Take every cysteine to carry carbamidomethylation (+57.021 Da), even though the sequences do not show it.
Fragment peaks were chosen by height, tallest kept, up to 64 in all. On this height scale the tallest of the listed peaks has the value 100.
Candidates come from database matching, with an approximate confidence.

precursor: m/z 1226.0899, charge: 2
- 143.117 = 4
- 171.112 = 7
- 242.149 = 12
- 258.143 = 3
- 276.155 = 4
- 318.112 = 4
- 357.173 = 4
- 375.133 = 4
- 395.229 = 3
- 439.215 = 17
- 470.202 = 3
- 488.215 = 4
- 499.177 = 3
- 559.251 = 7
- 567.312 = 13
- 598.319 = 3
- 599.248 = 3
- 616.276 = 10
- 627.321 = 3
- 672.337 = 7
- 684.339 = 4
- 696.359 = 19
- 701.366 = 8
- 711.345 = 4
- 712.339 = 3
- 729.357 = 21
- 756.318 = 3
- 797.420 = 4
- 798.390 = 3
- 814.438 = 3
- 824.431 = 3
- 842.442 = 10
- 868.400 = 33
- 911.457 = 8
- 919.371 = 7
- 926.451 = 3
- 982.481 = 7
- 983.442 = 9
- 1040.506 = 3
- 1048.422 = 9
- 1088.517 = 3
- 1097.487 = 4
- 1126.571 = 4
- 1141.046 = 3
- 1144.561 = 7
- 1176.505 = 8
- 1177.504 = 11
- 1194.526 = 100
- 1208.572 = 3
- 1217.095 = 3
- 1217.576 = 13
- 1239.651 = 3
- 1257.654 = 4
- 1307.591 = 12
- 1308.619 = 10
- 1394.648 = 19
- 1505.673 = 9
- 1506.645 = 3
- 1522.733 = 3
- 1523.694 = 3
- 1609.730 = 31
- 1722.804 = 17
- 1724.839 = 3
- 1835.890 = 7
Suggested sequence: GIAMDQLLSQSLPNDGDEKYEK
Estimated confidence: almost certain, 99%
Modified residues: none
Error: +0.7 ppm
Share of listed intensity explained: 85%
Protein: Programmed cell death protein 2-like (PDCD2L, Q9BRP1)
Protein positions: 219-240
Organism: Homo sapiens
Observed mass: 2450.165 Da
Order not shown by the fragments: G1-I2, M4-D5, S9-Q10, G16-D17, E21-K22
Fragment assignments:
- 143.117: a2
- 171.112: b2
- 242.149: b3
- 258.143: y2-H2O
- 276.155: y2
- 318.112: internal AMD
- 357.173: internal DQL
- 375.133: internal MDQ
- 439.215: y3
- 470.202: b5-H2O
- 488.215: b5
- 499.177: internal PNDGD
- 567.312: y4
- 599.248: b6-NH3
- 616.276: b6
- 696.359: y5
- 701.366: a7
- 711.345: b7-H2O
- 712.339: b7-NH3
- 729.357: b7
- 824.431: b8-H2O
- 842.442: b8
- 868.400: y7
- 911.457: b9-H2O
- 982.481: y17^2
- 983.442: y8
- 1040.506: b10-NH3
- 1088.517: b20^2
- 1097.487: y9
- 1126.571: b11-H2O
- 1141.046: y20^2
- 1144.561: b11
- 1176.505: y10-H2O
- 1177.504: y10-NH3
- 1194.526: y10
- 1217.095: p-H2O^2
- 1217.576: p-NH3^2
- 1239.651: b12-H2O
- 1257.654: b12
- 1307.591: y11
- 1394.648: y12
- 1505.673: y13-NH3
- 1609.730: y14
- 1722.804: y15
- 1835.890: y16

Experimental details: The origin of the sample is Homo sapiens. Peptide fragmentation: HCD.